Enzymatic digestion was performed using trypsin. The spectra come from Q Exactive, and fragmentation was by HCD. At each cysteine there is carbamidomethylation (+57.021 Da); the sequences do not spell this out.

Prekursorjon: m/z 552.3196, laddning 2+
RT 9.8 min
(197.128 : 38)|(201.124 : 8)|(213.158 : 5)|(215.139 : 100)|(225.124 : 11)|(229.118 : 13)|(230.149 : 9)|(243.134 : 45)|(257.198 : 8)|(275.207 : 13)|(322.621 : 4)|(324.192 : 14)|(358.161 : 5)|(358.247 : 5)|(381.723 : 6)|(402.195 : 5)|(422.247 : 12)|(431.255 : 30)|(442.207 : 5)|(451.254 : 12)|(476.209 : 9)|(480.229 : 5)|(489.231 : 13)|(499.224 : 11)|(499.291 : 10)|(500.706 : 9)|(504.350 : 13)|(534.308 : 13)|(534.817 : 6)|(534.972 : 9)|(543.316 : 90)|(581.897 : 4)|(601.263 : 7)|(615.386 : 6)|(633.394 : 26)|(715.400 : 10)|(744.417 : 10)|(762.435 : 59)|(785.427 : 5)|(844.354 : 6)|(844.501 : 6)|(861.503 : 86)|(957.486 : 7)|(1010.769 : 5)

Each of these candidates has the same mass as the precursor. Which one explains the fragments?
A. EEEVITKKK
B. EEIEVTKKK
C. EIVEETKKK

Which one? C, EIVEETKKK.

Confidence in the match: firm, 99%
Interpreted peaks:
- int(VE-CO), 201.124
- int(IV), 213.158
- a2+, 215.139
- b2-H2O+, 225.124
- int(VE), 229.118
- int(TK), 230.149
- b2+, 243.134
- y2-H2O+, 257.198
- y2+, 275.207
- b3-H2O+, 324.192
- int(VEE), 358.161
- int(TKK), 358.247
- y6++, 381.723
- y7-H2O++, 422.247
- y7++, 431.255
- y4+, 504.350
- precursor-H2O++, 543.316
- y5-H2O+, 615.386
- y5+, 633.394
- y6-H2O+, 744.417
- y6+, 762.435
- y7+, 861.503